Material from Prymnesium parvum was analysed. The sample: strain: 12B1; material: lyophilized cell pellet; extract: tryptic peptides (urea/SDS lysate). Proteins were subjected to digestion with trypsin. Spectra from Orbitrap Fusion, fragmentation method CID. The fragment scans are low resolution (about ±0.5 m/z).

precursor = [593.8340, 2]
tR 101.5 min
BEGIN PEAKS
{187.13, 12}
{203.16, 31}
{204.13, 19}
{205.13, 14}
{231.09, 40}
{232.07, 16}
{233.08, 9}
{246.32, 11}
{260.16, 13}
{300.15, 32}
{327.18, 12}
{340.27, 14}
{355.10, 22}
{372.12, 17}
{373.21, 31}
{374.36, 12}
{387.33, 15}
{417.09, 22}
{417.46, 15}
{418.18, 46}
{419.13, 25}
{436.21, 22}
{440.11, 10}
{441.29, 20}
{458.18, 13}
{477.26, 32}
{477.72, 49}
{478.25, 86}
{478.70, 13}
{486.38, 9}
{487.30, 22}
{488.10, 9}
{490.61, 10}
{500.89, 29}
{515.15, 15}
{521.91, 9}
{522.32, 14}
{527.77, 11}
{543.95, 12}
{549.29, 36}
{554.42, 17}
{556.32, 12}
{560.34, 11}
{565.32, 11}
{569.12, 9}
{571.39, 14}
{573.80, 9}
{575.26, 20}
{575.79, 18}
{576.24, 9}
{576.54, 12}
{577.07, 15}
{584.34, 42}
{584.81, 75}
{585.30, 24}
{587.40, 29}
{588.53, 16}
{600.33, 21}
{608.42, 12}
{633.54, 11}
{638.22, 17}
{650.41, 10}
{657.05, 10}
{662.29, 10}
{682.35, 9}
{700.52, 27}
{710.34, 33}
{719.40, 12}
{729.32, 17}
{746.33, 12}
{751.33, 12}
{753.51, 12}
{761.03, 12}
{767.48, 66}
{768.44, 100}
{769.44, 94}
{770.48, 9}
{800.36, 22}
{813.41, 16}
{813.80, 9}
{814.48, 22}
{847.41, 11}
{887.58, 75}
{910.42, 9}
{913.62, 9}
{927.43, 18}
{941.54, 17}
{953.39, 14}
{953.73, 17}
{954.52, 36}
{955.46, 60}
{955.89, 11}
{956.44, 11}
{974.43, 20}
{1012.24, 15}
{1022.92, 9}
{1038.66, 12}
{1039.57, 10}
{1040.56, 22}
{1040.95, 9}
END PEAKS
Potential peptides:
- DALSAELNLIK | 99%
Formula: C52H91N13O18; Theoretical neutral mass: 1185.6605 Da; Share of listed intensity explained: 23%; Bond coverage: 9 of 10; Protein's organism: Prymnesium parvum; Residues whose order the peaks leave open: D1-A2
Peak labels: 187.13 = b(2) | 260.16 = y(2) | 300.15 = b(3) | 373.21 = y(3) | 387.33 = b(4) | 458.18 = b(5) | 487.30 = y(4) | 488.10 = y(4) isotope | 584.81 = precursor-H2O++ | 587.40 = b(6) | 600.33 = y(5) | 682.35 = b(7)-H2O | 700.52 = b(7) | 729.32 = y(6) | 800.36 = y(7) | 814.48 = b(8) | 887.58 = y(8) | 927.43 = b(9) | 1040.56 = b(10)